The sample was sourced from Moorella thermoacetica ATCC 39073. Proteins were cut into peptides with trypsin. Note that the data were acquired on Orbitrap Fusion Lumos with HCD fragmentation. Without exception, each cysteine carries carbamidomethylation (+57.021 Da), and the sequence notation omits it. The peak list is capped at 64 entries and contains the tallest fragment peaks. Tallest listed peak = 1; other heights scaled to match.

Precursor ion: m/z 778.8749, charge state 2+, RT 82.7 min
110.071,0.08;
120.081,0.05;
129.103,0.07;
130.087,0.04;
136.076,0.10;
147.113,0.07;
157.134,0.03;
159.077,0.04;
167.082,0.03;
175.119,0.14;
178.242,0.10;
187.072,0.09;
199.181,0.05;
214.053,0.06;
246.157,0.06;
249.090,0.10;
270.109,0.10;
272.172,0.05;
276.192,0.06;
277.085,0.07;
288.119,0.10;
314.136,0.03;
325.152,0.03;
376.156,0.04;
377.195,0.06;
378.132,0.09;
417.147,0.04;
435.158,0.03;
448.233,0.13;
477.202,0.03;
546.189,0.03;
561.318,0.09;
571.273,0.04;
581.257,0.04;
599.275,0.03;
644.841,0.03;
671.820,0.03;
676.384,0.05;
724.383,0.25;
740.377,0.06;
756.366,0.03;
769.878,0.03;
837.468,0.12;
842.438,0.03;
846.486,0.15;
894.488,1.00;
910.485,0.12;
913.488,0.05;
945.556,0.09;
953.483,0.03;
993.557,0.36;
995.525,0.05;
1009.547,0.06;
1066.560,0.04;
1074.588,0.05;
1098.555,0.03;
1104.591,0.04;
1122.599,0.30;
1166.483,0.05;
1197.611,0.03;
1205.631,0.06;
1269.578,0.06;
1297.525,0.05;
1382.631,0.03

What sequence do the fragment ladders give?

The neutral mass calculated from the precursor m/z 778.8749 and charge 2+ is 1555.735 Da.

y ions in order from the C-terminus, measured from water plus a proton (19.018):
y1 175.119: +156.101 = R
y2 246.157: +71.038 = A
y3 377.195: +131.038 = M
y4 448.233: +71.038 = A
y5 561.318: +113.085 = L/I
y6 724.383: +163.065 = Y
y7 837.468: +113.085 = L/I
y8 894.488: +57.020 = G
y9 993.557: +99.069 = V
y10 1122.599: +129.042 = E
Delta mass, final y ion to intact peptide (MH+): 434.14 = residues not identified by this step

b ladder (N-terminus first), start = proton (1.007):
b(n) 187.072: +186.065 = perhaps W, or A + D, or E + G (order unknown)
b(n) 288.119: +101.047 = T
b(n) 435.158: +147.039 = M(+15.99)
b(n) 1382.631: +947.473 = residues not identified by this step
From: last b ion; to: whole peptide (MH+ - H2O); difference: 156.10 = R

That gives {186.065}TM[Oxidation]EVGLYLAMAR; these steps do not settle the rest. I and L are not distinguished.

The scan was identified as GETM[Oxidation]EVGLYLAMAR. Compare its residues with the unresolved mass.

186.065 Da is GE, whose residues add up to 186.064.
The whole peptide comes to 1555.737 Da, against 1555.735 measured.

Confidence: 99%
Peak assignments: y(1) (175.119), y(2) (246.157), y(3) (377.195), y(4) (448.233), y(5) (561.318), y(6) (724.383), y(7) (837.468), y(8) (894.488), y(9) (993.557), y(10) (1122.599), b(2) (187.072), b(3) (288.119), b(4) (435.158), b(13) (1382.631), y(10)-H2O (1104.591), y(11)-CH4SO (1205.631), b(3)-H2O (270.109), b(4)-H2O (417.147), b(5)-H2O (546.189), a(2) (159.077), p-H2O 2+ (769.878), int(TM[Oxidation]) (249.090), int(M[Oxidation]E) (277.085), int(M[Oxidation]EV) (376.156), int(ETM[Oxidation]) (378.132), int(TM[Oxidation]EV) (477.202), immonium Y (136.076)